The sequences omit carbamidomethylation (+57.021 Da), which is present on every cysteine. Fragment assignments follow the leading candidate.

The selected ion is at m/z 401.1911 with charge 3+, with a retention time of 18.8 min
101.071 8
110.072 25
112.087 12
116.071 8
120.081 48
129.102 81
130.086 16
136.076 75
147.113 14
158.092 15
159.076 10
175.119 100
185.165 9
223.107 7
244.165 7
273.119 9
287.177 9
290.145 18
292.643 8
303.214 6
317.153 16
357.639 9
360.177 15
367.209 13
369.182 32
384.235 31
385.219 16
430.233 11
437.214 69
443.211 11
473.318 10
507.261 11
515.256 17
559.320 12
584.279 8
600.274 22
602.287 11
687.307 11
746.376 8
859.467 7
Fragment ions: 175.119 = y1 +R | 290.145 = y2 +D | 437.214 = y3 +F | 600.274 = y4 +Y | 687.307 = y5 +S | 515.256 = b4 | 602.287 = b5 +S | 158.092 = y1-NH3 | 273.119 = y2-NH3 | 584.279 = b5-H2O | 292.643 = b5-H2O^2 | 112.087 = R-NH3 immonium | 120.081 = F immonium | 136.076 = Y immonium
Peptide candidates:
- RKDDSYFDR (99%)
Mods: none
Elemental formula: C51H76N16O18
Theoretical neutral mass: 1200.5523 Da
Mass error: -0.7 ppm
Intensity explained: 51%
Cleavages seen: 5 of 8
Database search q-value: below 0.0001
Taxon: Homo sapiens
Order taken from the database: R1-D4

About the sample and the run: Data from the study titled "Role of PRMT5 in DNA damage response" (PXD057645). Organism of origin: Homo sapiens. The study examines PRMT5, a symmetric arginine dimethyltransferase, and its interacting nuclear and mitochondrial proteins in human cells, and evaluates arginine methylation of these partners. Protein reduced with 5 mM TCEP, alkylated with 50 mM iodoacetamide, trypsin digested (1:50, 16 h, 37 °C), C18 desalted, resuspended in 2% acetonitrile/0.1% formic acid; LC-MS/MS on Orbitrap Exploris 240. Sample conditions: treatment: untreated. Proteins were cut into peptides with trypsin. The instrument in this experiment was Orbitrap Exploris 240; ions were fragmented by HCD.